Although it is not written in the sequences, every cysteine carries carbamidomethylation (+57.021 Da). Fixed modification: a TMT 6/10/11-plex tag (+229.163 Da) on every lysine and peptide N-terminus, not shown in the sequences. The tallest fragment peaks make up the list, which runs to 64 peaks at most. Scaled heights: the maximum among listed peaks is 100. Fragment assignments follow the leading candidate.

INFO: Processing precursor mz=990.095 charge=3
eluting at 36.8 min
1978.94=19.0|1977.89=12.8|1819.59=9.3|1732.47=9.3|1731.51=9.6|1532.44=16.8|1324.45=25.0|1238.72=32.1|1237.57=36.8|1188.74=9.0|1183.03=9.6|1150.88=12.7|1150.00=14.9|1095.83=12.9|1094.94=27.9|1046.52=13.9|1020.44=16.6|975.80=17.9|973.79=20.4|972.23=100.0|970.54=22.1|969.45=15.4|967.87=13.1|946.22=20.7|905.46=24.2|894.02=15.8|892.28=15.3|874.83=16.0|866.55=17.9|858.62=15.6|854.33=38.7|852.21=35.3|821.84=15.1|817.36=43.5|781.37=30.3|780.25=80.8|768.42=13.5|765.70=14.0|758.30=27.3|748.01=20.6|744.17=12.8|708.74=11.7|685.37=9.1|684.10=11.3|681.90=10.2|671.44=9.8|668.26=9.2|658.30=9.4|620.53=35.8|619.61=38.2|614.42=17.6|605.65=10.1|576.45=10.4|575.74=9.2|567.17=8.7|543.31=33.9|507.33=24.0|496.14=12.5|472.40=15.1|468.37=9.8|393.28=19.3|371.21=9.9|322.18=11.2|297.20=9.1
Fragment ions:
* 322.18 = y2+ +FR
* 393.28 = y3+ +A
* 507.33 = y4+ +N
* 780.25 = y6+ +CL
* 575.74 = y9++ +CPI
* 1237.57 = y10+ +S
* 619.61 = y10++
* 684.10 = y11++ +E
* 892.28 = y15++
* 975.80 = y16++ +S[Phospho]
* 472.40 = b2+ +LE
* 543.31 = b3+ +A
* 614.42 = b4+ +A
* 671.44 = b5+ +G
* 905.46 = b7+ +SF
* 866.55 = b14++
* 1094.94 = b18++
* 1324.45 = b22++
* 817.36 = b14-H3PO4++
* 1977.89 = b17-H3PO4+
* 781.37 = y6+ isotope
* 1238.72 = y10+ isotope
Likeliest peptide: LEAAGSFNS[Phospho]DDDAESCPICLNAFR
How sure: 95%
Formula: C118[13C]4H188N32[15N]O47PS2
Calculated mass: 2967.2619 Da
Intensity explained: 43%
Bonds covered: 14 of 23
Species: Homo sapiens
Observed mass: 2967.263 Da
Residues whose order the peaks leave open: L1-E2, S6-F7, D10-A13, C16-I18, C19-L20, F23-R24

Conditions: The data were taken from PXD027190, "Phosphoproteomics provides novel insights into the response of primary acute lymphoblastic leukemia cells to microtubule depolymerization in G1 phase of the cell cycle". The sample analysed here came from Homo sapiens. Sample conditions: strain: ALL-5 primary acute lymphoblastic leukemia cells; material: cells (G1 phase, elutriated); health: acute lymphoblastic leukemia; medium: Iscove's Modified Dulbecco's Medium with supplements; extract: phosphopeptide enriched (TiO2 and Fe-NTA). Digestion: trypsin. Instrument = Orbitrap Fusion Lumos. MS2 resolution: low (0.5 m/z tolerance).